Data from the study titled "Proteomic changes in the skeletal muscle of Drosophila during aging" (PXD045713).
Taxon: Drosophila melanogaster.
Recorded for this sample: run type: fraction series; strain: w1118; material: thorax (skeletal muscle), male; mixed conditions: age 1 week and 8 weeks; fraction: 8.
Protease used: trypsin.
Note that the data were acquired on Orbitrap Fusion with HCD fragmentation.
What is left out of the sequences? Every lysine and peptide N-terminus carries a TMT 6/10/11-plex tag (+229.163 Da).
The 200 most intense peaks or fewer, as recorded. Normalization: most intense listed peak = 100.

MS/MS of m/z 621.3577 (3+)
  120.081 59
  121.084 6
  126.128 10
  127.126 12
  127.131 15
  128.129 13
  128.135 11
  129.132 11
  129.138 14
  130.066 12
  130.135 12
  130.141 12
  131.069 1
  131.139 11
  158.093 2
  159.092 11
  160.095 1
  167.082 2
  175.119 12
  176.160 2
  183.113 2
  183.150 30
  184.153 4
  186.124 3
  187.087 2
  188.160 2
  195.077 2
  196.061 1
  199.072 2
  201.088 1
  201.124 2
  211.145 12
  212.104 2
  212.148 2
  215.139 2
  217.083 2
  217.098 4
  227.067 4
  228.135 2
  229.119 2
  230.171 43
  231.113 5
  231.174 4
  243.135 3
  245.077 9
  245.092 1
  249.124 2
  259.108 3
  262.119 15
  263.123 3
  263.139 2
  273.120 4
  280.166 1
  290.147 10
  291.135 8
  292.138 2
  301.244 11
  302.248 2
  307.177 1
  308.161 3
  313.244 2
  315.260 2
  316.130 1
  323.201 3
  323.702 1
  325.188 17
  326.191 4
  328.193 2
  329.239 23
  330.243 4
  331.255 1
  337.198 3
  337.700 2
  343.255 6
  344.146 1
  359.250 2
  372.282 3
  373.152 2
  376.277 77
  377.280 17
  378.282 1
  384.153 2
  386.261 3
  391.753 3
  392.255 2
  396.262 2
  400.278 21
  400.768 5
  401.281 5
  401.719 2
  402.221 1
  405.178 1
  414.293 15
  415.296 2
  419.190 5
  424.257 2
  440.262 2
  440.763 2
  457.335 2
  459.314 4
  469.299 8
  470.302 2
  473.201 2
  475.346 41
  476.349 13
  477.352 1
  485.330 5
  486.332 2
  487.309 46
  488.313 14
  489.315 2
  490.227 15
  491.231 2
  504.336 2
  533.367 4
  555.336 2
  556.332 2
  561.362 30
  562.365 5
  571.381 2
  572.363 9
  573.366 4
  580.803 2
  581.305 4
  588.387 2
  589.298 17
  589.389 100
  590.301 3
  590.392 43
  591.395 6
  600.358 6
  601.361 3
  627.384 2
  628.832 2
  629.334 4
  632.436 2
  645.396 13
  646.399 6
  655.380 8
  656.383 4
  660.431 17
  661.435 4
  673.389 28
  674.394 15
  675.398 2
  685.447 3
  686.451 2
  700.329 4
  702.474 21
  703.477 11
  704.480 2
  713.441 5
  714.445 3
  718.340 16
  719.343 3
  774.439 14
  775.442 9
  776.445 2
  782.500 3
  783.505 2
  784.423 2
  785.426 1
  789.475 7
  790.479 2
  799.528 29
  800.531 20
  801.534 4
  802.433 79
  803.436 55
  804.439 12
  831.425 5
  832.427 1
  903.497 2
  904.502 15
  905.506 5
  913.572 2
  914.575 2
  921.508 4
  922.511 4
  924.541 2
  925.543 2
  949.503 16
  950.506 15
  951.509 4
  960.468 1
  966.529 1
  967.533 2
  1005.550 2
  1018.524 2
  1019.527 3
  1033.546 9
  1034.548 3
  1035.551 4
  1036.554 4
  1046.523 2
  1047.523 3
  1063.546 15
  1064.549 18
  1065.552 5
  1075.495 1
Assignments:
y1 +K 376.277
y2 +V 475.346
y3 +N 589.389
y4 +L 702.474
y5 +P 799.528
y6 +N 913.572
b1 +V 329.239
b2 +A 400.278
b3 +S 487.309
b4 +W 673.389
b5 +E 802.433
b6 +F 949.503
b7 +N 1063.546
y1-NH3 359.250
y2-H2O 457.335
y3-H2O 571.381
y3-NH3 572.363
y4-NH3 685.447
y5-NH3 782.500
y5-NH3++ 391.753
b3-H2O 469.299
b4-H2O 655.380
b5-H2O 784.423
b7-NH3 1046.523
a1 301.244
a2 372.282
a3 459.314
a4 645.396
a5 774.439
a6 921.508
a7 1035.551
int PL-CO 183.150
int PL 211.145
int NP 212.104
int LN 228.135
int FN 262.119
int WE 316.130
int NPL 325.188
int PLNV 424.257
imm. F 120.081
imm. W 159.092
tag ion 230.171
reporter ion 126.128
reporter ion 127.126
reporter ion 127.131
reporter ion 128.129
reporter ion 128.135
reporter ion 129.132
reporter ion 129.138
reporter ion 130.135
reporter ion 130.141
reporter ion 131.139
imm. F isotope 121.084
imm. W isotope 160.095
int PL-CO isotope 184.153
int PL isotope 212.148
tag ion isotope 231.174
int FN isotope 263.123
a1 isotope 302.248
int NPL isotope 326.191
b1 isotope 330.243
y1 isotope 377.280
y1 2nd isotope 378.282
y5-NH3++ isotope 392.255
b2 isotope 401.281
b3-H2O isotope 470.302
y2 isotope 476.349
y2 2nd isotope 477.352
b3 isotope 488.313
b3 2nd isotope 489.315
y3-NH3 isotope 573.366
y3 isotope 590.392
y3 2nd isotope 591.395
a4 isotope 646.399
b4-H2O isotope 656.383
b4 isotope 674.394
b4 2nd isotope 675.398
y4-NH3 isotope 686.451
y4 isotope 703.477
y4 2nd isotope 704.480
a5 isotope 775.442
a5 2nd isotope 776.445
y5-NH3 isotope 783.505
b5-H2O isotope 785.426
y5 isotope 800.531
y5 2nd isotope 801.534
b5 isotope 803.436
b5 2nd isotope 804.439
y6 isotope 914.575
a6 isotope 922.511
b6 isotope 950.506
b6 2nd isotope 951.509
a7 isotope 1036.554
b7-NH3 isotope 1047.523
b7 isotope 1064.549
b7 2nd isotope 1065.552
Proposed peptides: {"VASWEFNPLNVK": "near certain, 99%"}
PTMs: only the fixed ones | Elemental formula: C82[13C]8H138N18[15N]2O22 | Precursor error: +0.5 ppm | Matched intensity: 75% | Bonds covered: 11 of 11 | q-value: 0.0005 | Protein's organism: Drosophila melanogaster | Residues whose order the peaks leave open: none
Probably co-isolated: LAFVEDELEVAEDR, charge 3, m/z 621.99; its peaks: y1 175.119, y2 290.147, b2 414.293, y3 419.190, y4 490.227, b3 561.362, y5 589.298, b4 660.431, y6 718.340, b5 789.475, y7 831.425, b6 904.502, y8 960.468, b7 1033.546, y9 1075.495